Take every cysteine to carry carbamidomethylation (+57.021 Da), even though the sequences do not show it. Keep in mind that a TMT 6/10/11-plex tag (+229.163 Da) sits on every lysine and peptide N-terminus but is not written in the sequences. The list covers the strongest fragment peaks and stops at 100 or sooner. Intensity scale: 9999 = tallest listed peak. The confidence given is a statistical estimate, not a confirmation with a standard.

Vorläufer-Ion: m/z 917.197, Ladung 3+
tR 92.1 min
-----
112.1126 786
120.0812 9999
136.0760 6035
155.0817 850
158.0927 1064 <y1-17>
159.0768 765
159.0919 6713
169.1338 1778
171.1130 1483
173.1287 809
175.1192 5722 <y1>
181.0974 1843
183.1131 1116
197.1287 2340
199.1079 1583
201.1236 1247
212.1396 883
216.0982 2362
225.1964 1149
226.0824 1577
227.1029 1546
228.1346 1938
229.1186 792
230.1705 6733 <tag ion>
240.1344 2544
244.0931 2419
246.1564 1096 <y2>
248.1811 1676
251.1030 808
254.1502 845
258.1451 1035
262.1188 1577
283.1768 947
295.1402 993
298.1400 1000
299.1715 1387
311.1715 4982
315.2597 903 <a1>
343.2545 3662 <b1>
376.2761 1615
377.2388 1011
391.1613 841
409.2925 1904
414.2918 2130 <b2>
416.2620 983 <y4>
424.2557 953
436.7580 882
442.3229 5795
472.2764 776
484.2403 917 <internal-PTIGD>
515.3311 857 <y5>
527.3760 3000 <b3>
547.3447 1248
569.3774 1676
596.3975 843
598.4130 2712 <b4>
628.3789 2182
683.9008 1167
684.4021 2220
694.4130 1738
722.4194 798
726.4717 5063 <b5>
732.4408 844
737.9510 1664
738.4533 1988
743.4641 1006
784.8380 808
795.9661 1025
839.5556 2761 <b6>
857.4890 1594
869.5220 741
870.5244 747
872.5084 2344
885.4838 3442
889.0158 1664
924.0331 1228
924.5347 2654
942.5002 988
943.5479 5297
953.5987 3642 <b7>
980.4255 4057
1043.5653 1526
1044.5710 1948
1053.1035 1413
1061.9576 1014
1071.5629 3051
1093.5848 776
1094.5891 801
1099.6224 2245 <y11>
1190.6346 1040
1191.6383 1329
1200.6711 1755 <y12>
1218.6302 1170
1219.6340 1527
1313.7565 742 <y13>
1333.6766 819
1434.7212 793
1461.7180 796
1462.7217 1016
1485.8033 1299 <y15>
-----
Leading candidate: LAIAQLNPTIGDLTGNTQAIVAVAR - 99%
Modifications: only the fixed ones
Explained intensity: 25%

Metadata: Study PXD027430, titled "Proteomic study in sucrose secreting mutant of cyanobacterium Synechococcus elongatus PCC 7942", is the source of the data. The specimen is from Synechococcus elongatus PCC 7942 = FACHB-805. Recorded for this sample: strain: PCC 7942. For digestion, trypsin was used. For these measurements the instrument was Q Exactive HF.